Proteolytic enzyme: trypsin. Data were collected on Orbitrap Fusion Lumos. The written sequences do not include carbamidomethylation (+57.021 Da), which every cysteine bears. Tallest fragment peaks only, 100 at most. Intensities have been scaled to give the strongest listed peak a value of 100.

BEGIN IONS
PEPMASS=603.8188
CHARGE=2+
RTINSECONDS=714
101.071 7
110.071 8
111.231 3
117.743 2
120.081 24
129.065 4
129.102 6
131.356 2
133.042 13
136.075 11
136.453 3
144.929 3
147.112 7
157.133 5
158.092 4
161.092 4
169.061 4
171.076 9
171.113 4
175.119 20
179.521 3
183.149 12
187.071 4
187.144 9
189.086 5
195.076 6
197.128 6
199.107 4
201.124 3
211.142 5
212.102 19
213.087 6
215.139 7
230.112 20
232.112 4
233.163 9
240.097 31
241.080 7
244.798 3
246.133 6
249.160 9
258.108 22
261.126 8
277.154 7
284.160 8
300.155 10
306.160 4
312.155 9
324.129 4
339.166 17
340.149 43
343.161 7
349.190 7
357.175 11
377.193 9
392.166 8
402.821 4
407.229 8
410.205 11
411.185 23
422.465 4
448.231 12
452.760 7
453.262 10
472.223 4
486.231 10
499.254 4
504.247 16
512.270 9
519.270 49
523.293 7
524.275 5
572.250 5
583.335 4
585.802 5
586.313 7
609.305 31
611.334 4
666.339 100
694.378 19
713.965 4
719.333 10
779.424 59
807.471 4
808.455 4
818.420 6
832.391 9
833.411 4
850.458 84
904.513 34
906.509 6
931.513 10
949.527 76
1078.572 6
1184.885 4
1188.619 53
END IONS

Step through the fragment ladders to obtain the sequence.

The precursor at m/z 603.8188, charge 2+, has a neutral mass of 1205.623 Da.

The y ladder begins at 19.018 (water plus a proton) and is read from the C-terminus:
y1 175.119: +156.101 = R
y2 306.160: +131.041 = M
y3 377.193: +71.033 = A
y4 448.231: +71.038 = A
y5 519.270: +71.039 = A
y6 666.339: +147.069 = F
y7 779.424: +113.085 = L/I
y8 850.458: +71.034 = A
y9 949.527: +99.069 = V
y10 1078.572: +129.045 = E
Taking the last y ion from MH+ leaves 128.06 = Q

b series read N-terminus first; origin at a proton (1.007):
b2 258.108: +257.101 = a gap (could be A + W, or C(+57.02) + P, or E + Q, in either order)
b3 357.175: +99.067 = V

We match the spectrum to QEVALFAAAMR, calculated mass 1205.623 Da. The ladders do not distinguish L from I.

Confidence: 99%
Marked peaks: {"a1": 101.071, "F immonium": 120.081, "y1-NH3": 158.092, "int(VA)": 171.113, "y1": 175.119, "a2": 230.112, "b2-H2O": 240.097, "b2-NH3": 241.080, "b2": 258.108, "int(EVA)": 300.155, "y2": 306.160, "b3-H2O": 339.166, "b3-NH3": 340.149, "b3": 357.175, "y3": 377.193, "b4-H2O": 410.205, "b4-NH3": 411.185, "y4": 448.231, "y5": 519.270, "b5-H2O": 523.293, "b5-NH3": 524.275, "y6": 666.339, "y7": 779.424, "y8": 850.458, "y9": 949.527, "y10": 1078.572}